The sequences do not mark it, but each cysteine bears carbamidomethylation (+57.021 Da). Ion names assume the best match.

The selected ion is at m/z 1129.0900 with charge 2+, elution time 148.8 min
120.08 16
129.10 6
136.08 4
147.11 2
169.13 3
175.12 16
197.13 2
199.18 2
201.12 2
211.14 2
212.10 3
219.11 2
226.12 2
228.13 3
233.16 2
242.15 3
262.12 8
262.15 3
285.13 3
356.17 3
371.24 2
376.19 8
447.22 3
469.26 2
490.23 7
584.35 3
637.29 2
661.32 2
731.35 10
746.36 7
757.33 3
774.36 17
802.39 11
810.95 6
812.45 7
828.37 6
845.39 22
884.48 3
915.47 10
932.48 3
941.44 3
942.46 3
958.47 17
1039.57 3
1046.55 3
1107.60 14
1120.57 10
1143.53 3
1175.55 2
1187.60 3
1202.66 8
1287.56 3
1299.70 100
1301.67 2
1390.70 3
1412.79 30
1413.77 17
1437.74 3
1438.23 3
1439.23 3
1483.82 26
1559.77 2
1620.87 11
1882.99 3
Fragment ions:
175.12 → y1+
371.24 → y3+
584.35 → y5+
812.45 → y7+
1202.66 → y10+
1299.70 → y11+
1412.79 → y12+
1483.82 → y13+
1620.87 → y14+
810.95 → y14++
884.48 → y15++
1882.99 → y16+
262.12 → b2+
490.23 → b4+
637.29 → b5+
774.36 → b6+
845.39 → b7+
958.47 → b8+
746.36 → a6+
1120.57 → precursor-NH3++
169.13 → internal PV-CO
197.13 → internal PV
211.14 → internal LP
212.10 → internal NP
228.13 → internal QV
285.13 → internal FH
356.17 → internal FHA
376.19 → internal FLD
469.26 → internal FHAL
120.08 → imm(F)
136.08 → imm(Y)
First choice: (+43.01)-AFLDFHALPYQVVEVNPVR, 99%
Modified residues: carbamylation on the N-terminus; Chemical formula: C106H157N27O28; Calculated monoisotopic mass: 2256.1691 Da; Precursor error: -1.6 ppm; Intensity explained: 71%; Cleavages seen: 12 of 18; Protein match: Prostaglandin E synthase 2 (PTGES2, Q9H7Z7); Location: 118-136; Neutral mass: 2256.165 Da; Residues the ladder does not order: A1-F2, Y10-V12, V13-E14, V15-N16, P17-V18

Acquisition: Derived from Homo sapiens. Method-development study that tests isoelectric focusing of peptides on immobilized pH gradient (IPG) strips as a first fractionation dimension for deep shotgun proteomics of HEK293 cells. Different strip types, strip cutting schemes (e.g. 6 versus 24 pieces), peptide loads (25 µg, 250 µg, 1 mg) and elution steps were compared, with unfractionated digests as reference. Recorded for this sample: run type: fraction series; strain: HEK293; material: cells; dose: 1 mg peptide; fraction: 02. Proteins were proteolysed with trypsin. Fragmentation mode: HCD.